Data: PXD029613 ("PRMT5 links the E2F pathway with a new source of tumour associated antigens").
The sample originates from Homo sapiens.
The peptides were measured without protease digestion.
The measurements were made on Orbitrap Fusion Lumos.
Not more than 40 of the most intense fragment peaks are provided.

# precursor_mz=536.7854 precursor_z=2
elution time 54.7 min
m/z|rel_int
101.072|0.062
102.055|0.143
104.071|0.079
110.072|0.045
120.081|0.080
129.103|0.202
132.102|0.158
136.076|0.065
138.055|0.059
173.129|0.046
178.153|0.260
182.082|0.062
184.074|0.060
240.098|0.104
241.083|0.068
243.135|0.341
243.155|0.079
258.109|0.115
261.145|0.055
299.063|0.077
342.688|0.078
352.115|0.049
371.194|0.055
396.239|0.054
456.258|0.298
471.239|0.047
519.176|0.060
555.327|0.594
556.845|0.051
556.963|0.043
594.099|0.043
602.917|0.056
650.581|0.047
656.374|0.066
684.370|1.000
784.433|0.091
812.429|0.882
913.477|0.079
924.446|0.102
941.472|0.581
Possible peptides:
* RLADVEQEL - 0.99
Mods: none | Elemental formula: C45H77N13O17 | Explained intensity: 75% | Bonds covered: 5 of 8 | Protein: Disks large homolog 5 (DLG5, Q8TDM6) | Protein positions: 1604-1612 | Taxon: Homo sapiens | Measured neutral mass: 1071.556 Da | Residues the ladder does not order: R1-D4
Fragment matches: 132.10 -> y1, 261.15 -> y2, 456.26 -> b4, 555.33 -> b5, 684.37 -> b6, 342.69 -> b6^2+, 812.43 -> b7, 941.47 -> b8, 471.24 -> b8^2+, 243.14 -> y2-18, 371.19 -> y3-18, 924.45 -> b8-17, 656.37 -> a6, 784.43 -> a7, 913.48 -> a8, 240.10 -> internal EQ-18, 258.11 -> internal EQ, 101.07 -> immonium Q, 102.06 -> immonium E